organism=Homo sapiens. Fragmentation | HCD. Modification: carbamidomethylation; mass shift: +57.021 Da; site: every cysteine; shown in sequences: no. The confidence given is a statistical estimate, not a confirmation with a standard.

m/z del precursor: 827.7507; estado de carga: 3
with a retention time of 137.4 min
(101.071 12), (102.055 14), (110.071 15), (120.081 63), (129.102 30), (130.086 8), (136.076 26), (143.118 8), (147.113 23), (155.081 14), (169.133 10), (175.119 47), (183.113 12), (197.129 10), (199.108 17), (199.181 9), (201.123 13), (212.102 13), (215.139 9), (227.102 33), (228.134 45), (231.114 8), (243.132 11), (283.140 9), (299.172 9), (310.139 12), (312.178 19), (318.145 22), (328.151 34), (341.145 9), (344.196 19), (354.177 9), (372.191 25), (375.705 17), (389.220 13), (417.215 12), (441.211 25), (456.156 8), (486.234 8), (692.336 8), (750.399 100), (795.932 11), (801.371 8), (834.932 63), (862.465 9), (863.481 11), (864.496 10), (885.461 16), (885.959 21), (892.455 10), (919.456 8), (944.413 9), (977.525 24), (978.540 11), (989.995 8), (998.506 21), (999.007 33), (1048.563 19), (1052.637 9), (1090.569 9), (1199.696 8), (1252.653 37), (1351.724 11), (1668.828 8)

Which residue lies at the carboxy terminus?
Arginine [R].

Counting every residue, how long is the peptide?
Residues: 22.

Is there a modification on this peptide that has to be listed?
Affirmative: cyclisation to pyroglutamate on the N-terminus.

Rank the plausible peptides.
[Gln->pyro-Glu]-QFINPETPGYVGFANLPNQVHR - 0.99

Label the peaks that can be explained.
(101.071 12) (imm(Q)), (102.055 14) (imm(E)), (110.071 15) (imm(H)), (120.081 63) (imm(F)), (129.102 30) (?), (130.086 8) (?), (136.076 26) (imm(Y)), (143.118 8) (?), (147.113 23) (?), (155.081 14) (internal PG), (169.133 10) (?), (175.119 47) (y1), (183.113 12) (?), (197.129 10) (?), (199.108 17) (internal TP), (199.181 9) (?), (201.123 13) (?), (212.102 13) (internal NP), (215.139 9) (?), (227.102 33) (internal PE), (228.134 45) (internal IN), (231.114 8) (a2), (243.132 11) (?), (283.140 9) (?), (299.172 9) (internal ANL), (310.139 12) (internal PET-18), (312.178 19) (y2), (318.145 22) (internal PGY), (328.151 34) (internal PET), (341.145 9) (internal NPE), (344.196 19) (a3), (354.177 9) (b3-18), (372.191 25) (b3), (375.705 17) (y6(2+)), (389.220 13) (?), (417.215 12) (internal PGYV), (441.211 25) (?), (456.156 8) (?), (486.234 8) (b4), (692.336 8) (?), (750.399 100) (y6), (795.932 11) (?), (801.371 8) (?), (834.932 63) (y15(2+)), (862.465 9) (?), (863.481 11) (y7), (864.496 10) (?), (885.461 16) (y16(2+)), (885.959 21) (y16(2+)+i), (892.455 10) (?), (919.456 8) (?), (944.413 9) (?), (977.525 24) (y8), (978.540 11) (?), (989.995 8) (y18-17(2+)), (998.506 21) (y18(2+)), (999.007 33) (y18(2+)+i), (1048.563 19) (y9), (1052.637 9) (?), (1090.569 9) (?), (1199.696 8) (?), (1252.653 37) (y11), (1351.724 11) (y12), (1668.828 8) (?)

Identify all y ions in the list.
y1, y2, y6, y7, y8, y9, y11, y12, y15, y16 and y18.

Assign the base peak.
The signal at m/z 750.399 is annotated y6: the last 6 residues (PNQVHR), charge 1+.